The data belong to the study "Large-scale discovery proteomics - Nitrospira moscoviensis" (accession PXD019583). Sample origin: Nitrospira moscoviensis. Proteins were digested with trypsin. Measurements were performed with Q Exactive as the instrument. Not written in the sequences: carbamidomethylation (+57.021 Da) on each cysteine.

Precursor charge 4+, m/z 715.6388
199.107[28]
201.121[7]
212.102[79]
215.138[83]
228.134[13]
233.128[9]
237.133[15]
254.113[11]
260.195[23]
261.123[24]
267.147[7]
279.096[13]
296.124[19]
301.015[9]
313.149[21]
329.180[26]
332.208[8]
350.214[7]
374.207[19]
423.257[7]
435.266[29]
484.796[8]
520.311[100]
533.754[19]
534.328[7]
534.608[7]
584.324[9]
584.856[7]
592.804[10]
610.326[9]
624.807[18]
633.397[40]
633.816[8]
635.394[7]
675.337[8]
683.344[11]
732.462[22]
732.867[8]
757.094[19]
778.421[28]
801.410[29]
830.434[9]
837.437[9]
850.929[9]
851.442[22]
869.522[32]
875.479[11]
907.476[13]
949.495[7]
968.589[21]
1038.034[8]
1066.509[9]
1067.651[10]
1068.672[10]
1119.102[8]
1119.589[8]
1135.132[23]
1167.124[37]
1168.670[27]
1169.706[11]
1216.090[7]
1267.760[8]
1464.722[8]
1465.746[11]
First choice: TINPTPGGPDREPLM(ox)VTVVHVLPYLK, probability 0.98
Monoisotopic mass: 2858.5364 Da
Error: -3.6 ppm
Matched intensity: 64%
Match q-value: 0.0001
Protein match: Putative Universal stress protein UspA (NITMOv2_3819, A0A0K2GH77)
Position in protein: 175-200
Species: Nitrospira moscoviensis
Ions assigned:
199.107[28] "internal PT"
201.121[7] "internal VT"
212.102[79] "internal NP"
215.138[83] "b2"
228.134[13] "internal IN"
233.128[9] "internal PY-CO"
237.133[15] "internal VH"
254.113[11] "?"
260.195[23] "y2"
261.123[24] "internal PY"
267.147[7] "?"
279.096[13] "?"
296.124[19] "?"
301.015[9] "?"
313.149[21] "internal NPT"
329.180[26] "b3"
332.208[8] "?"
350.214[7] "internal HVL"
374.207[19] "internal LPY"
423.257[7] "y3"
435.266[29] "y7^2"
484.796[8] "y8^2"
520.311[100] "y4"
533.754[19] "?"
534.328[7] "y9^2"
534.608[7] "?"
584.324[9] "?"
584.856[7] "y10^2"
592.804[10] "?"
610.326[9] "?"
624.807[18] "?"
633.397[40] "y5"
633.816[8] "?"
635.394[7] "?"
675.337[8] "?"
683.344[11] "?"
732.462[22] "y6"
732.867[8] "?"
757.094[19] "?"
778.421[28] "y21^3"
801.410[29] "?"
830.434[9] "?"
837.437[9] "?"
850.929[9] "?"
851.442[22] "?"
869.522[32] "y7"
875.479[11] "?"
907.476[13] "?"
949.495[7] "?"
968.589[21] "y8"
1038.034[8] "?"
1066.509[9] "?"
1067.651[10] "y9"
1068.672[10] "?"
1119.102[8] "?"
1119.589[8] "?"
1135.132[23] "y21-CH4SO^2"
1167.124[37] "y21^2"
1168.670[27] "?"
1169.706[11] "?"
1216.090[7] "?"
1267.760[8] "y11"
1464.722[8] "?"
1465.746[11] "?"